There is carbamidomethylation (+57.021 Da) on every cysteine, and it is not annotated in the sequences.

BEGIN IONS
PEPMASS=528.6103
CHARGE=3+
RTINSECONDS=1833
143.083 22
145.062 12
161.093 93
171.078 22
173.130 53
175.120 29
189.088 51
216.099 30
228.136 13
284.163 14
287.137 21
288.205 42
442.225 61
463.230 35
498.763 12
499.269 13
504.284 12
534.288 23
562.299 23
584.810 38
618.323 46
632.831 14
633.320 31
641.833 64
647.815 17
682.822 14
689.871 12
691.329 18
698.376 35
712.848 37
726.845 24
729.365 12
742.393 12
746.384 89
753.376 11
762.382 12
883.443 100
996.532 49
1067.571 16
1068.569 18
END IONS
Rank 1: TSLNTALHQNSELR, very high, 99%
PTMs: none
Matched intensity: 75%
From protein: Oxysterol-binding protein (LOC113493943, A0A7E5VHI8)
Location: 1658-1671
Species: Trichoplusia ni
Neutral mass: 1582.809 Da
Order taken from the database: T1-S2, S11-E12
Explained peaks:
161.093	a2+
171.078	b2-H2O+
175.120	y1+
189.088	b2+
216.099	int NT
228.136	int LN
284.163	b3-H2O+
287.137	int NTA
288.205	y2+
442.225	y7++
498.763	y8++
499.269	y8++ iso1
504.284	y4+
534.288	y9++
584.810	y10++
618.323	y5+
632.831	y11-H2O++
633.320	y11-NH3++
641.833	y11++
698.376	y12++
746.384	y6+
883.443	y7+
996.532	y8+
1067.571	y9+
1068.569	y9+ iso1

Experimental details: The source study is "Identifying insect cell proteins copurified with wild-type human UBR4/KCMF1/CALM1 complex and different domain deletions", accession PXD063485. Organism: Trichoplusia ni. Recorded for this sample: strain: High Five cells; material: purified recombinant human UBR4/KCMF1/CALM1 complex with copurified insect proteins; extract: HisTrap affinity and size-exclusion purification. The proteins had been digested by trypsin. Peptides were fragmented with HCD and the spectra were recorded on Orbitrap Exploris 480.